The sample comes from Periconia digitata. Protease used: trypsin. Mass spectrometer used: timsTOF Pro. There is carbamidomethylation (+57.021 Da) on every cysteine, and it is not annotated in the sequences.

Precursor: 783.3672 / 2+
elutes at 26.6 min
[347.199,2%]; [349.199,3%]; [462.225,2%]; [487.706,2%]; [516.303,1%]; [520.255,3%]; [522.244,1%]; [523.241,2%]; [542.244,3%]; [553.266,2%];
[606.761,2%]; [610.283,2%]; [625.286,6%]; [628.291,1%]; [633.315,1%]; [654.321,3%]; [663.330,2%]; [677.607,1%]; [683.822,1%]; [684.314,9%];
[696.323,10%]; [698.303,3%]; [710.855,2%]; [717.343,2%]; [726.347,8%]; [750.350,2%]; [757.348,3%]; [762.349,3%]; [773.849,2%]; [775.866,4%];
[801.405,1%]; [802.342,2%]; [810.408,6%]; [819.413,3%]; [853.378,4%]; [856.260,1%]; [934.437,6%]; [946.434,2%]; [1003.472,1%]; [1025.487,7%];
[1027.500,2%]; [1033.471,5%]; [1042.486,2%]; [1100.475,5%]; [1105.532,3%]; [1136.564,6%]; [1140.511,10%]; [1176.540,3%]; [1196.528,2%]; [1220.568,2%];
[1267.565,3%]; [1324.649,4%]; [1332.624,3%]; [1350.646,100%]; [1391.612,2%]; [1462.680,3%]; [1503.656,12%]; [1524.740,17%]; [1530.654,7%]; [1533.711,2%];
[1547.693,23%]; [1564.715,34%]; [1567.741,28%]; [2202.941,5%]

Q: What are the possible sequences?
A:
- NTPIDSELAYDTAR (prob. 99%)

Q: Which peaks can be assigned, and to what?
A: y12 at 1350.646, y6 at 696.323, y10 at 1140.511, y13++ at 726.347, y9 at 1025.487, y5 at 625.286, b8-NH3 at 853.378, b7 at 757.348, y12-H2O at 1332.624, internal-PIDSE at 542.244, y4 at 462.225, b5-H2O at 523.241, y13-H2O++ at 717.343, b13 at 1391.612, y3 at 347.199, b6-H2O at 610.283, b6 at 628.291